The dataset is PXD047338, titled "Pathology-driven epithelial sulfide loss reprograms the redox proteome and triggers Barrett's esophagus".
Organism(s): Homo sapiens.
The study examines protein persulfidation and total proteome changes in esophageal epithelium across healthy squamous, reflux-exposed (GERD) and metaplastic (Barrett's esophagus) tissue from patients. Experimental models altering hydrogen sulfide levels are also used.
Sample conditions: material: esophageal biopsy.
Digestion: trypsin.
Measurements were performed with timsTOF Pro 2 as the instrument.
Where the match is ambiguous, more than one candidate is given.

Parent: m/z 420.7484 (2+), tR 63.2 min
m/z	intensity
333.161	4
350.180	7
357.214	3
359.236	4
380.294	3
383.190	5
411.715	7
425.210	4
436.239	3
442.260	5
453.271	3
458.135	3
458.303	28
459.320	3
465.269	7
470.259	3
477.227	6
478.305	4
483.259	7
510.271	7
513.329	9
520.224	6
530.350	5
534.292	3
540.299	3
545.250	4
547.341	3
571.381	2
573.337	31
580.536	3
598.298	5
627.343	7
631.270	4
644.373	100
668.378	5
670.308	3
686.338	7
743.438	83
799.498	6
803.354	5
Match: PVADVLAR (prob. 0.99)
Precursor error: -5.1 ppm
Protein: Protein FAM83G (FAM83G, A6ND36)
Position in protein: 511-518
Peptide ends: one end was not made by the enzyme
Identified fragments:
y3+	359.236
y4+	458.303
y5+	573.337
y6+	644.373
y7+	743.438
b4+	383.190
y6-NH3+	627.343